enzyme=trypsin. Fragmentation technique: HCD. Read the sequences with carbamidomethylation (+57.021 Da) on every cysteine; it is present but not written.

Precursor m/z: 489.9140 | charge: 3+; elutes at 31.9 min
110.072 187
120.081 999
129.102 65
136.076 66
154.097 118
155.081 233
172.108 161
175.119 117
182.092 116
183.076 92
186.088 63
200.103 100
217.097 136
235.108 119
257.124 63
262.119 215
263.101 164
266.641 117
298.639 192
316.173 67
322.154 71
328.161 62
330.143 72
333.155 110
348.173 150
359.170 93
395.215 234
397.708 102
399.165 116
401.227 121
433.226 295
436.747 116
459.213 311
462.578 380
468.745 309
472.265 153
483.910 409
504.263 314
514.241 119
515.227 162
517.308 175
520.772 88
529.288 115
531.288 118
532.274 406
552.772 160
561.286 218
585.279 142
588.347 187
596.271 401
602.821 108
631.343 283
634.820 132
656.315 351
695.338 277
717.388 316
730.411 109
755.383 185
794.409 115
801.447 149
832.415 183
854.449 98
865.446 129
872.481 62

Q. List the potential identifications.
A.
1. QAFNAAAVVHHM(ox)R | near certain

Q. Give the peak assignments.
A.
175.119: y(1)
322.154: y(2)
459.213: y(3)
596.271: y(4)
298.639: y(4)++
695.338: y(5)
348.173: y(5)++
794.409: y(6)
397.708: y(6)++
865.446: y(7)
433.226: y(7)++
468.745: y(8)++
504.263: y(9)++
561.286: y(10)++
634.820: y(11)++
200.103: b(2)
395.215: y(3)-CH4SO
532.274: y(4)-CH4SO
266.641: y(4)-CH4SO++
631.343: y(5)-CH4SO
316.173: y(5)-CH4SO++
730.411: y(6)-CH4SO
801.447: y(7)-CH4SO
401.227: y(7)-CH4SO++
872.481: y(8)-CH4SO
436.747: y(8)-CH4SO++
472.265: y(9)-CH4SO++
529.288: y(10)-CH4SO++
552.772: y(10)-NH3++
602.821: y(11)-CH4SO++
182.092: b(2)-H2O
183.076: b(2)-NH3
330.143: b(3)-NH3
514.241: b(5)-H2O
515.227: b(5)-NH3
585.279: b(6)-H2O
656.315: b(7)-H2O
755.383: b(8)-H2O
854.449: b(9)-H2O
172.108: a(2)
483.910: prec-H2O+++
186.088: internal-NA
257.124: internal-NAA
262.119: internal-FN
328.161: internal-NAAA
333.155: internal-AFN
110.072: immonium H
120.081: immonium F

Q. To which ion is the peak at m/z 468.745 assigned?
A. The ion y(8)++ gives the peak at m/z 468.745; it corresponds to the last 8 residues (AAVVHHMR), charge 2+.

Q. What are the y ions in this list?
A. y1, y2, y3, y4, y5, y6, y7, y8, y9, y10 and y11.

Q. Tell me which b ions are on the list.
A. b2.

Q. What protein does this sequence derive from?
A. Calcium/calmodulin-dependent protein kinase type 1G (CAMK1G, Q96NX5), residues 306 to 318.